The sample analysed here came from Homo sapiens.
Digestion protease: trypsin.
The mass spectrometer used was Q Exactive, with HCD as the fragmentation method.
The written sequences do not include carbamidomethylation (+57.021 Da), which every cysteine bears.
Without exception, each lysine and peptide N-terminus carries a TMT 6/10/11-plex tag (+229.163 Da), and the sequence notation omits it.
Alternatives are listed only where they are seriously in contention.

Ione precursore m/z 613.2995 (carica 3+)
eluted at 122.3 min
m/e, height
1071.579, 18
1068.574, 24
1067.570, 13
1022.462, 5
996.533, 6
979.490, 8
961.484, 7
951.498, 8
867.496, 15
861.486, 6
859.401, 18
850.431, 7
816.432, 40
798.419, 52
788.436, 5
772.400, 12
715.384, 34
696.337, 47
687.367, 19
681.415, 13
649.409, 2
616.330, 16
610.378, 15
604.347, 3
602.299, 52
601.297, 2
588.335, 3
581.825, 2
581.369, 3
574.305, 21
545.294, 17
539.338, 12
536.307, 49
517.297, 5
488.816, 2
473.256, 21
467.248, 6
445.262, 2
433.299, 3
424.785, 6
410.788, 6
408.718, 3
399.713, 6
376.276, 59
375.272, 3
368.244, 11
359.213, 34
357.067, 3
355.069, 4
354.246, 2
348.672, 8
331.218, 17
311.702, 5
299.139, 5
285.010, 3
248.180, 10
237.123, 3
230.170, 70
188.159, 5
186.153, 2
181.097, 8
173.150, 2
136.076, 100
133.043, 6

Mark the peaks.
  133.043 Imm-C(cam)
  136.076 Imm-Y
  230.170 tag ion
  331.218 a1
  348.672 y3++
  359.213 b1
  376.276 y1
  445.262 a2
  473.256 b2
  536.307 y2
  574.305 a3
  602.299 b3
  696.337 y3
  715.384 b4
  788.436 a5
  798.419 b5-H2O
  816.432 b5
  859.401 y4
  951.498 a6
  961.484 b6-H2O
  979.490 b6
  1022.462 y5

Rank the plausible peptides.
1) ENELTYYCCK: 99%